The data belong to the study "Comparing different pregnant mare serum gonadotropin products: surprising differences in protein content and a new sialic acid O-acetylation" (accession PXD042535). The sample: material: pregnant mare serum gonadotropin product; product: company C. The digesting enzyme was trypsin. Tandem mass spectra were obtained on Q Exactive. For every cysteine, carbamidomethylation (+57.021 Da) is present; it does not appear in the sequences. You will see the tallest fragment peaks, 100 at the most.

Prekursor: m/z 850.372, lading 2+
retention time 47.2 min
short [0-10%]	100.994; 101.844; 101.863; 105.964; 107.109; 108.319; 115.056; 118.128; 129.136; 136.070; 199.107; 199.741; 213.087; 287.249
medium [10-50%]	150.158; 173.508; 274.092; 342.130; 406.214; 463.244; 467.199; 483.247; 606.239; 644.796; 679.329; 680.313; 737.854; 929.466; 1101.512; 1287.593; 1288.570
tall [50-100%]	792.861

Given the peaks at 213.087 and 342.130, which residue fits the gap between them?
The residue matching the gap of 129.043 is glutamate (E), residue mass 129.043.

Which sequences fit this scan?
DPEAGEGDLHCLCVK (confidence 0.99)

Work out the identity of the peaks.
m/z 213.09: b2
m/z 342.13: b3
m/z 406.21: y3
m/z 679.33: y5
m/z 792.86: y14++
m/z 929.47: y7
m/z 1101.51: y9
m/z 1287.59: y11

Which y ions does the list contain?
y3, y5, y7, y9, y11 and y14.